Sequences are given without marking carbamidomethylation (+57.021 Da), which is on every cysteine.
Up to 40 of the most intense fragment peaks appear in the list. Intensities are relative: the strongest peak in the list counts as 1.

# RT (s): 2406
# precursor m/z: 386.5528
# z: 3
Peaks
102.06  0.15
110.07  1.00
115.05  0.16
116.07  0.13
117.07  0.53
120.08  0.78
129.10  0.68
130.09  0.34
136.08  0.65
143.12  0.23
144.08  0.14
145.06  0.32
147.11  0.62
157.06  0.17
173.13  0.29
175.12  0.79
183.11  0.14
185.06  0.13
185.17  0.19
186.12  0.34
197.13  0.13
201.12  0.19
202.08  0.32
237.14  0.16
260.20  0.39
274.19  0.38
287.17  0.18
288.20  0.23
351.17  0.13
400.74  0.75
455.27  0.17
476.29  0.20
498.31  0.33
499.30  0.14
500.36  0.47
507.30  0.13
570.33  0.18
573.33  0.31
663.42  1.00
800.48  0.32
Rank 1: GSNVHYLLVR
Chance of being right: 0.99
Modified residues: none | Theoretical neutral mass: 1156.6353 Da | Residues whose order the peaks leave open: G1-S2, N3-V4
Identified fragments: imm H 110.07, y5 663.42, y1 175.12, y6++ 400.74, imm Y 136.08, a2 117.07, y4 500.36, y2 274.19, internal SN 202.08, y6 800.48, b2 145.06, internal VH 237.14, y8++ 507.30

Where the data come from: Peptides were generated by digestion with trypsin. Fragmentation was carried out by HCD, with Q Exactive as the instrument.